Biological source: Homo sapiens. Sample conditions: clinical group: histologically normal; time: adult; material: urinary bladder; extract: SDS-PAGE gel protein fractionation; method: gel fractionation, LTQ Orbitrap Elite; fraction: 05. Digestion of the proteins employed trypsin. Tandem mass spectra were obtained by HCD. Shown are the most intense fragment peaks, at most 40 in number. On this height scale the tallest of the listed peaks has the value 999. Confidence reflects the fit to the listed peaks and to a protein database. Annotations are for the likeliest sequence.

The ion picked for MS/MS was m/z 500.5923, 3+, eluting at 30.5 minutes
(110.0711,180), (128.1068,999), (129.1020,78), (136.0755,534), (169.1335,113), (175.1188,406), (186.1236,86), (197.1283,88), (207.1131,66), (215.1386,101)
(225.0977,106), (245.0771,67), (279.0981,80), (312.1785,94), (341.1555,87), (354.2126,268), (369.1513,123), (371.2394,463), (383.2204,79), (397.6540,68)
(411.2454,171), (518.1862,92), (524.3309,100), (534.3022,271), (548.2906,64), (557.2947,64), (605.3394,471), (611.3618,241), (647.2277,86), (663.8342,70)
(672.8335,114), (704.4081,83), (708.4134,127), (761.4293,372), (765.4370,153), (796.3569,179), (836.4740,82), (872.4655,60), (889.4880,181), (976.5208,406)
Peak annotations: y(1) +R = 175.1188, y(3) +PV = 371.2394, y(3)^2+ = 186.1236, y(4) +Y = 534.3022, y(5) +A = 605.3394, y(6) +V = 704.4081, y(7) +G = 761.4293, y(8) +Q = 889.4880, y(9) +S = 976.5208, y(10)^2+ +H = 557.2947, y(13)^2+ +SGS = 672.8335, b(8) = 796.3569, y(3)-17 = 354.2126, y(8)-17 = 872.4655, y(10)-18^2+ = 548.2906, y(13)-18^2+ = 663.8342, a(1) = 128.1068, a(2) = 215.1386, int PV-28 = 169.1335, int PV = 197.1283, int SH = 225.0977, int SGSH = 369.1513, imm. H = 110.0711, imm. Y = 136.0755
Top hit: (+42.01)-LSGSHSQGVAYPVR (0.99)
Mods: acetylation on the N-terminus
Theoretical neutral mass: 1498.7528 Da
Precursor error: +1.5 ppm
Cleavages seen: 10 of 13
Species: Homo sapiens
Stretches of unproven order: S2-S4, P12-V13